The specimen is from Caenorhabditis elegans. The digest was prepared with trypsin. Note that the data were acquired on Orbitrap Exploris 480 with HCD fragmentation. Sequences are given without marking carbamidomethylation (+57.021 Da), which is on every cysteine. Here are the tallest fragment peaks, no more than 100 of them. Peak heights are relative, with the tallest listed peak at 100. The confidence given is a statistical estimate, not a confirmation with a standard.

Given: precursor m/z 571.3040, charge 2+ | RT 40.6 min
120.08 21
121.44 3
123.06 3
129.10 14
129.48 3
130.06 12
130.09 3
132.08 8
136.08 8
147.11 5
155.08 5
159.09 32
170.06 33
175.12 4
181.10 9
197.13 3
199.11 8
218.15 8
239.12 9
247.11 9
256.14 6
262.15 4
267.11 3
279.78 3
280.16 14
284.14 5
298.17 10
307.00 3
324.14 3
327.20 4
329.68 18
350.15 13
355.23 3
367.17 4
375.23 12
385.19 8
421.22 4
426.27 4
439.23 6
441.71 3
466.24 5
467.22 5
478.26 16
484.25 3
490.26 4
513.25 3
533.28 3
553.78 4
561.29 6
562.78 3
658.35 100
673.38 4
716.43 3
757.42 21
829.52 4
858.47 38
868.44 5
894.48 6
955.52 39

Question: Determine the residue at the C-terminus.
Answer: Residue: arginine (R).

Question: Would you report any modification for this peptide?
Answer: Modifications to report: none.

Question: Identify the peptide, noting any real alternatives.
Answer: WPTVPADISR
Reliability: 99%
Also possible: none

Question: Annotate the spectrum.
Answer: 159.09 (imm(W)), 175.12 (y1), 181.10 (internal PT-H2O), 197.13 (internal VP), 199.11 (internal PT), 256.14 (a2), 262.15 (y2), 280.16 (internal PTV-H2O), 284.14 (b2), 298.17 (internal PTV), 329.68 (y6++), 367.17 (b3-H2O), 375.23 (y3), 385.19 (b3), 421.22 (y8-NH3++), 466.24 (b4-H2O), 478.26 (y9++), 484.25 (b4), 490.26 (y4), 561.29 (y5), 562.78 (precursor-NH3++), 658.35 (y6), 757.42 (y7), 858.47 (y8), 955.52 (y9)

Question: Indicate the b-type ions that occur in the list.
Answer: b2, b3 and b4.

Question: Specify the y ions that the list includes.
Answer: y1, y2, y3, y4, y5, y6, y7, y8 and y9.

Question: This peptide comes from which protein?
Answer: Exocyst complex component 2 (sec-5, Q22706), residues 501 to 510.